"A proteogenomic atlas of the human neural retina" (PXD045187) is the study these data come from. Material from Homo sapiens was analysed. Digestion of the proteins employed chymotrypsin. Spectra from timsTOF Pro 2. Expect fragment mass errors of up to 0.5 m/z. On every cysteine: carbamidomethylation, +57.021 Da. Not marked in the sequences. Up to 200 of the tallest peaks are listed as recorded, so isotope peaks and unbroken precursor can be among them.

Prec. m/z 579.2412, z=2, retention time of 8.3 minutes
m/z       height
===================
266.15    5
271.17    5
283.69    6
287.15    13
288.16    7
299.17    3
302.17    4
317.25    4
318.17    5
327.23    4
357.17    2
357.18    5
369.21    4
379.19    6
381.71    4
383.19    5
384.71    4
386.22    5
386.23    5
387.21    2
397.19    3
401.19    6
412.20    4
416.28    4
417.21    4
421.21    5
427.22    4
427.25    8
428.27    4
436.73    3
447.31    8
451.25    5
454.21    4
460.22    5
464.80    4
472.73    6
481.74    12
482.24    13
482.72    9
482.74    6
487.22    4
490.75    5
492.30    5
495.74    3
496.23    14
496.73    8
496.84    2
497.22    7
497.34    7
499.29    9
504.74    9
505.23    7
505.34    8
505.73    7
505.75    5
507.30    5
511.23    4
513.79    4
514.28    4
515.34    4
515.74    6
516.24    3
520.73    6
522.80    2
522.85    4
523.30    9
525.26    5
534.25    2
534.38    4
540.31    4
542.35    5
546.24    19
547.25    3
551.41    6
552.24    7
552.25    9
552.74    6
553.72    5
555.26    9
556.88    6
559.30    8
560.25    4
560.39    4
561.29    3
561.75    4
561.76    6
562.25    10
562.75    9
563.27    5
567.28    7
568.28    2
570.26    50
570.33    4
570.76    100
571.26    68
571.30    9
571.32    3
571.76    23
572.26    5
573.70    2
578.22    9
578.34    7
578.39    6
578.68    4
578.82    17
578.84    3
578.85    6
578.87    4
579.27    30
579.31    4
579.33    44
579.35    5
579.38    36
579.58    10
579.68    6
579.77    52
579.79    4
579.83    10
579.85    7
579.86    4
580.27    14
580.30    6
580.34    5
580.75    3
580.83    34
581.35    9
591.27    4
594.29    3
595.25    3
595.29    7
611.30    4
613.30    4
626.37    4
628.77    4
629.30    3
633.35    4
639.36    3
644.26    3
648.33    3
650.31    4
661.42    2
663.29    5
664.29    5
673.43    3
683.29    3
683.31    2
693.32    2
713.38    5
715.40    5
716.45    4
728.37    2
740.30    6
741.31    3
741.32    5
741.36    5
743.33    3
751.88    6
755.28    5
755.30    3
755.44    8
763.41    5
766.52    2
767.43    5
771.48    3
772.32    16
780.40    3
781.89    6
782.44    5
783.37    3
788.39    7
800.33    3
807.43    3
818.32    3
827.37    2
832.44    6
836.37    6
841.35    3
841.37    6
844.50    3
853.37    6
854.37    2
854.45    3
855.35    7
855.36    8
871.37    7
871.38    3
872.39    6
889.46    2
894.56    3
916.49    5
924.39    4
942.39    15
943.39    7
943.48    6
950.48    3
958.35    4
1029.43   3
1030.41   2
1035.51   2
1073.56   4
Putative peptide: QSTTGHCVHM [99%]
Calculated monoisotopic mass: 1156.4754 Da
Error: -6.5 ppm
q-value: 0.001
Stretches of unproven order: Q1-S2, T4-H6
Peak identities: precursor-H2O^2 (570.26), y4 (546.24), b7 (772.32), y8 (942.39), y2 (287.15), b9^2 (504.74), y8 iso1 (943.39), b8 (871.37), b4-NH3 (401.19), y3 (386.22), b3 (317.25), y4 iso1 (547.25)